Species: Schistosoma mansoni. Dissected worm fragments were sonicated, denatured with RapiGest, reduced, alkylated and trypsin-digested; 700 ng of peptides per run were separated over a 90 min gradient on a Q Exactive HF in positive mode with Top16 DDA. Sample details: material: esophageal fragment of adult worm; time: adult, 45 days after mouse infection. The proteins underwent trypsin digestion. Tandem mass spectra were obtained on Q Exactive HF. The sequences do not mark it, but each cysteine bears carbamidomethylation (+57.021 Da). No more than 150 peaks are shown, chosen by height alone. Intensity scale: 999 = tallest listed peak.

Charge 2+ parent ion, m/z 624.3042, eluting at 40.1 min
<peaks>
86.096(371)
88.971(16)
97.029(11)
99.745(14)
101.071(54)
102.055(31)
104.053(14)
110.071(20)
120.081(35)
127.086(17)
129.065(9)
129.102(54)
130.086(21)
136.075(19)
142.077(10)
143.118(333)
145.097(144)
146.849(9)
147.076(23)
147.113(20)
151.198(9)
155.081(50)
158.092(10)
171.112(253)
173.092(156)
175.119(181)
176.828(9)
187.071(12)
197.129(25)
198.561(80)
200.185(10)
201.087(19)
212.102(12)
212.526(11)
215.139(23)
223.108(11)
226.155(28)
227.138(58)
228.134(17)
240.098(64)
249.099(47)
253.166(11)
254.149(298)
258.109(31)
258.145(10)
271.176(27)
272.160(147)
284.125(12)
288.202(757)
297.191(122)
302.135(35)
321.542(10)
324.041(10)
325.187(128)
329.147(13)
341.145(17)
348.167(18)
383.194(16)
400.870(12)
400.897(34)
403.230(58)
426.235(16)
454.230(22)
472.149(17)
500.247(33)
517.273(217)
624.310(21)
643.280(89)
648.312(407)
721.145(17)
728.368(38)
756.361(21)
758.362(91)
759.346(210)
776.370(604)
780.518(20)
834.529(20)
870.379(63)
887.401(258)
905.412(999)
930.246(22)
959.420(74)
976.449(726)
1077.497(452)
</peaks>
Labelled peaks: 86.096 (imm(L/I)); 101.071 (imm(Q)); 102.055 (imm(E)); 104.053 (imm(M)); 143.118 (a2); 145.097 (internal-TA-CO); 155.081 (internal-TA-H2O); 158.092 (y1-NH3); 171.112 (b2); 173.092 (internal-TA); 175.119 (y1); 197.129 (internal-LT-H2O); 201.087 (internal-AE); 215.139 (internal-LT); 240.098 (internal-EQ-H2O); 254.149 (b3-H2O); 258.109 (internal-EQ); 271.176 (y2-NH3); 272.160 (b3); 284.125 (internal-TAE-H2O); 288.202 (y2); 302.135 (internal-TAE); 325.187 (b4-H2O); 329.147 (internal-AEQ); 403.230 (y3); 454.230 (b5-H2O); 500.247 (y4-NH3); 517.273 (y4); 648.312 (y5); 758.362 (y6-H2O); 759.346 (y6-NH3); 776.370 (y6); 887.401 (y7-H2O); 905.412 (y7); 959.420 (y8-NH3); 976.449 (y8); 1077.497 (y9)
Likeliest peptide: GLTAEQMNDLR (confidence 0.99)
Mods: none; Theoretical neutral mass: 1246.5976 Da; Precursor mass error: -3.0 ppm; Intensity explained: 86%; Bonds covered: 9 of 10; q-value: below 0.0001; Organism: Schistosoma mansoni; Stretches of unproven order: G1-L2